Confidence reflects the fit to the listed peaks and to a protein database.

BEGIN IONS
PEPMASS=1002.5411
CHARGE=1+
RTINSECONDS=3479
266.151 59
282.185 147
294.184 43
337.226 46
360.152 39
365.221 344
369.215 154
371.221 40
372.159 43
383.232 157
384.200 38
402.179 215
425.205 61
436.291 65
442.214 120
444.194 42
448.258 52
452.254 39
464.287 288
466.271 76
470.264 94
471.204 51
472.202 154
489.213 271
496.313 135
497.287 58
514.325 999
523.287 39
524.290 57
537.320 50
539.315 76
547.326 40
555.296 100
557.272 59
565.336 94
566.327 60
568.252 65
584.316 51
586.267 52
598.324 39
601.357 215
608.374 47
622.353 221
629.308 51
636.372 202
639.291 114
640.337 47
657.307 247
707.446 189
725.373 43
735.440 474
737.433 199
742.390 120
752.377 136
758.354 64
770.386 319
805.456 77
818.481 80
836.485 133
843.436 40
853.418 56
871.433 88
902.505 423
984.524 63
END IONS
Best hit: SQWSPALTI
How sure: secure, 99%
Chemical formula: C46H71N11O14 | Theoretical neutral mass: 1001.5182 Da | Explained intensity: 46% | Observed mass: 1001.534 Da | Residues whose order the peaks leave open: S1-W3
Explained peaks: 514.325 y5; 601.357 y6; 402.179 b3; 489.213 b4; 586.267 b5; 657.307 b6; 770.386 b7; 871.433 b8; 496.313 y5-H2O; 471.204 b4-H2O; 568.252 b5-H2O; 639.291 b6-H2O; 752.377 b7-H2O; 853.418 b8-H2O; 629.308 a6; 742.390 a7; 843.436 a8; 984.524 precursor-H2O; 282.185 int. PAL; 369.215 int. SPAL; 383.232 int. PALT; 442.214 int. WSPA
Probably co-isolated: VPPAVTGITF (1+), giving 294.184 b3; 365.221 b4; 464.287 b5; 565.336 b6; 622.353 b7; 735.440 b8; 805.456 y8; 836.485 b9; 902.505 y9

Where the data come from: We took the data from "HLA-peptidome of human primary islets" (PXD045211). Organism of origin: Homo sapiens. Protease treatment was omitted before the peptides were measured. MS used: timsTOF SCP.